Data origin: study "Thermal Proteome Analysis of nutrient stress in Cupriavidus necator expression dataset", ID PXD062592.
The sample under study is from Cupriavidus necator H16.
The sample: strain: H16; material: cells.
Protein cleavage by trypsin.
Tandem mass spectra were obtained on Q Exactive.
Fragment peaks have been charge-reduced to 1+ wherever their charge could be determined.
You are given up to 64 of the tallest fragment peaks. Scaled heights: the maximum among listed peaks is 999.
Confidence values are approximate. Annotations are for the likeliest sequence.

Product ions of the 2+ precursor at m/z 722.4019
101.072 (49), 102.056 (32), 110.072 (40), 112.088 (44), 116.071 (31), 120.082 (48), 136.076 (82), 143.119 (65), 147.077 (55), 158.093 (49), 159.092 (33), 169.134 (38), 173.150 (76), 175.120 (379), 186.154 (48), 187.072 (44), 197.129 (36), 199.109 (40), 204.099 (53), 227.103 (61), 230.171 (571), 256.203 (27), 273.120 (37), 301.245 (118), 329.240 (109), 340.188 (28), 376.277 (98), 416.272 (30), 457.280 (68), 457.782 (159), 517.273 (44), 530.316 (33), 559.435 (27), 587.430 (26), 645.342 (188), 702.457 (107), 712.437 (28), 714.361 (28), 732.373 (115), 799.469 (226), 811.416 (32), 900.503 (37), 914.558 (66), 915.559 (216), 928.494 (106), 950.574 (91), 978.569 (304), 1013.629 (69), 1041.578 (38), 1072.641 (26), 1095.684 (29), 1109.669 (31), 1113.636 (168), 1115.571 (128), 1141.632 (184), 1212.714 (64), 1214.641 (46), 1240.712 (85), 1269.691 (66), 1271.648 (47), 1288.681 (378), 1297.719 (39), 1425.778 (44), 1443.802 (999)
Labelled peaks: 175.120 y1 +R, 712.437 y6, 799.469 y7 +S, 1115.571 y10 +SND, 329.240 b1 +[TMT6plex]-V, 416.272 b2 +S, 530.316 b3 +N, 645.342 b4 +D, 732.373 b5 +S, 928.494 b7 +PV, 1041.578 b8 +L, 1269.691 b10 +LD, 158.093 y1-NH3, 273.120 y2-NH3, 714.361 b5-H2O, 811.416 b6-H2O, 301.245 a1, 900.503 a7, 1443.802 prec, 112.088 imm R-NH3, 230.171 cleaved tag
Leading candidate: [TMT6plex]-VSNDSPVLLDR 0.99
Mods: a TMT 6/10/11-plex tag on the N-terminus; Chemical formula: C59[13C]4H107N16[15N]O21; Precursor mass error: -2.7 ppm; Intensity explained: 50%; Cleavages seen: 8 of 10; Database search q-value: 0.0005; Protein: Carbamoyl phosphate synthase large chain (carB2, Q0K8Y0); Protein positions: 748-758; Species: Cupriavidus necator